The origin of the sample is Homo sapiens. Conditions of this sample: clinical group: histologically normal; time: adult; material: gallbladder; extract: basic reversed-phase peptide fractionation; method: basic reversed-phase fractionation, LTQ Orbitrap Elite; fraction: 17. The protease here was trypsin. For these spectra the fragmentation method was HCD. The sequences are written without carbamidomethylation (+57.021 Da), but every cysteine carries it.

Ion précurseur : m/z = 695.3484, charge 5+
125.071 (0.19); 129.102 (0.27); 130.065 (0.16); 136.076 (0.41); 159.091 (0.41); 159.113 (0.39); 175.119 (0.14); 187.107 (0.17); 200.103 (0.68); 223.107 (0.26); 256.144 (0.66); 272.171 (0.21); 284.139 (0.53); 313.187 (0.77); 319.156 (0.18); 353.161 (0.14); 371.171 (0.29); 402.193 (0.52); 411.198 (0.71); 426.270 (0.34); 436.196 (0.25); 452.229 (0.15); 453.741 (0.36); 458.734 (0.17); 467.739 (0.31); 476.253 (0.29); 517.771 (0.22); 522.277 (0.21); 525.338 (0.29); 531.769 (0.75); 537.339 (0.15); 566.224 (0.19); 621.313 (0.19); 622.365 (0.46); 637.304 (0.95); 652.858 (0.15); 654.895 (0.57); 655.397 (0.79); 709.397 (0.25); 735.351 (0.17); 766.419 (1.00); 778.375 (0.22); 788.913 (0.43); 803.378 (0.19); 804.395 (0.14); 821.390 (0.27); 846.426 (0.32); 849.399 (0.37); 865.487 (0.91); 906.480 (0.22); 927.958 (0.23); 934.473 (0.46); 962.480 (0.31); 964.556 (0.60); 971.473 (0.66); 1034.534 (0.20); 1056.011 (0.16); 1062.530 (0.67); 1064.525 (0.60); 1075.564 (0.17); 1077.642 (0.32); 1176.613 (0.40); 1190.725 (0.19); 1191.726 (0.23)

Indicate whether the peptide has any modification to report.
No, none.

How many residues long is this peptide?
Its length is 31 residues.

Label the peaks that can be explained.
y1 175.119
y3 436.196
y5 621.313
y6 735.351
y7 849.399
y8 962.480
y9 1075.564
y10 1176.613
y11^2 652.858
y15^2 788.913
y16^2 846.426
y17^2 927.958
y18^2 971.473
y20^2 1064.525
y22^3 804.395
b4 522.277
b5 637.304
b5^2 319.156
b7 821.390
b7^2 411.198
b8 934.473
b8^2 467.739
b9 1062.530
b9^2 531.769
y20-NH3^2 1056.011
b7-H2O 803.378
b7-H2O^2 402.193
b8-H2O^2 458.734
a8 906.480
a9 1034.534
int(SV-CO) 159.113
int(SV) 187.107
int(PW-CO) 256.144
int(PW) 284.139
int(PWS-H2O) 353.161
int(PWS) 371.171
Imm-Y 136.076
Imm-W 159.091

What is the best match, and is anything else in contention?
DIRHDPSLQPWSVSYDGGSAKTILNNGKTCR
Confidence: confident, 99%

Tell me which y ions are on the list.
y1, y3, y5, y6, y7, y8, y9, y10, y11, y15, y16, y17, y18, y20 and y22.

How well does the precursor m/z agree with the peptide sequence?
The error is +3.0 ppm relative to the theoretical m/z of 695.3463.